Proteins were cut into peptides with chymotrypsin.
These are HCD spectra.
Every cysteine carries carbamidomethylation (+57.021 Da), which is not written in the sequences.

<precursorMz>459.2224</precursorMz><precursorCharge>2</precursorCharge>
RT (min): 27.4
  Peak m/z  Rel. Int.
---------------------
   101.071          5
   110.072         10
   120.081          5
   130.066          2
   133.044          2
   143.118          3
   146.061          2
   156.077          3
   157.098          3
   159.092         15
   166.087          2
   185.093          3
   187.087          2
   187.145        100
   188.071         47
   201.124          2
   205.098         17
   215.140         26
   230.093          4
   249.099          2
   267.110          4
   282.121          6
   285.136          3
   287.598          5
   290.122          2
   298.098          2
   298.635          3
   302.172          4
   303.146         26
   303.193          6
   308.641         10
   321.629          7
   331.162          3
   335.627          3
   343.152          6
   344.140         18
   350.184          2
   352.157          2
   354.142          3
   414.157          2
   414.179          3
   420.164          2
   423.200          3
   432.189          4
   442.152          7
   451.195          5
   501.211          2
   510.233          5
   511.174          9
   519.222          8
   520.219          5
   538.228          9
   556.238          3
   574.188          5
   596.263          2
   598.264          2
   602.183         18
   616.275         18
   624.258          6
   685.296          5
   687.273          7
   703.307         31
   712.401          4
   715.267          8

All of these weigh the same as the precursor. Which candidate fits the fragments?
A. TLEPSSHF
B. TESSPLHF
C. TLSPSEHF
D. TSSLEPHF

Option C.

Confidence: secure
Peaks accounted for:
166.087	y1 +F
303.146	y2 +H
432.189	y3 +E
519.222	y4 +S
616.275	y5 +P
308.641	y5++
703.307	y6 +S
352.157	y6++
215.140	b2 +TL
302.172	b3 +S
285.136	y2-H2O
414.179	y3-H2O
501.211	y4-H2O
598.264	y5-H2O
685.296	y6-H2O
343.152	y6-H2O++
187.145	a2
157.098	SP-CO internal
185.093	SP internal
201.124	LS internal
249.099	EH-H2O internal
267.110	EH internal
354.142	SEH internal
451.195	PSEH internal
110.072	immonium H
120.081	immonium F